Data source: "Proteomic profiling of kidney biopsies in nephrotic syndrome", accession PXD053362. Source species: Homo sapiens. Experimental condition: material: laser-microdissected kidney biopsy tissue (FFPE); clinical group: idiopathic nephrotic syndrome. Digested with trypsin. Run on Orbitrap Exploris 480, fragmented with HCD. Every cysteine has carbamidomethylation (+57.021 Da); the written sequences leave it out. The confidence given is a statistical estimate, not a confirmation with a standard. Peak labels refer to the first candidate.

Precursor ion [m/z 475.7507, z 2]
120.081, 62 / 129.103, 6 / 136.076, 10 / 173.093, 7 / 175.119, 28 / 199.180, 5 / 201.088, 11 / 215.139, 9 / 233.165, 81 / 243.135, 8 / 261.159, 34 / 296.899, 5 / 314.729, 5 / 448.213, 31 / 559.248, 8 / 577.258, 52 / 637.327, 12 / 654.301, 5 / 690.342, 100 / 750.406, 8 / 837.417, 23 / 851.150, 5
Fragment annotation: 120.081 = immonium F; 173.093 = EA-28 internal; 175.119 = y1; 201.088 = EA internal; 215.139 = LE-28 internal; 233.165 = a2; 243.135 = LE internal; 261.159 = b2; 448.213 = y4; 559.248 = y5-18; 577.258 = y5; 690.342 = y6; 837.417 = y7
Plausible peptides:
1) LFLEASDR (confident, 99%)
PTMs: none | Formula: C42H67N11O14 | Calculated monoisotopic mass: 949.4869 Da | Intensity explained: 88% | Cleavages seen: 5 of 7 | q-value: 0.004 | From protein: Cadherin-16 (CDH16, O75309) | Residues: 146-153 | Species: Homo sapiens | Cleavage: one end was not made by the enzyme